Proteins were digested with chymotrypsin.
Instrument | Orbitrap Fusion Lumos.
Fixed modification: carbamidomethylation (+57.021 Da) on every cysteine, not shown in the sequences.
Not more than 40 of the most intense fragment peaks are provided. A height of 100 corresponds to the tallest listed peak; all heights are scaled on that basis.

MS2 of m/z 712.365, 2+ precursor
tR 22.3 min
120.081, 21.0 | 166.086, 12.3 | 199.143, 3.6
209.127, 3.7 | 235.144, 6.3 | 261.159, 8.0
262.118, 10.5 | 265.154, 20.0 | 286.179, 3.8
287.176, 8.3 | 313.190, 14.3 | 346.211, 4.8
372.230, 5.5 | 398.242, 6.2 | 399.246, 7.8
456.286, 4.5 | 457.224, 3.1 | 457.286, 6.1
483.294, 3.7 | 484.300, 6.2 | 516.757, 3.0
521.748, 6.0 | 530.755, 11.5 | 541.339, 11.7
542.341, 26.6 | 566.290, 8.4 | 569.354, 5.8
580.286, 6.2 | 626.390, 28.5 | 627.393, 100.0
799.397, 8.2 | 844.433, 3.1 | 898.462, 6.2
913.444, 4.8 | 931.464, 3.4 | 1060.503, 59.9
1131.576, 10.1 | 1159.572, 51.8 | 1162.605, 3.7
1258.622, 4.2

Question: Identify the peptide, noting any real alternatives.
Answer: FNPRLDTSEVVF
Match probability: 99%
Alternative assignments: -

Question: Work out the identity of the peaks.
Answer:
120.081 → imm. F
166.086 → y1+
199.143 → internal VV
262.118 → b2+
265.154 → y2+
346.211 → y3-H2O+
521.748 → b9-H2O++
530.755 → b9++
844.433 → b7+
913.444 → b8-H2O+
931.464 → b8+
1060.503 → b9+
1131.576 → a10+
1159.572 → b10+
1162.605 → y10+

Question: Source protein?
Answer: Galectin-7 (LGALS7, P47929), residues 51 to 62.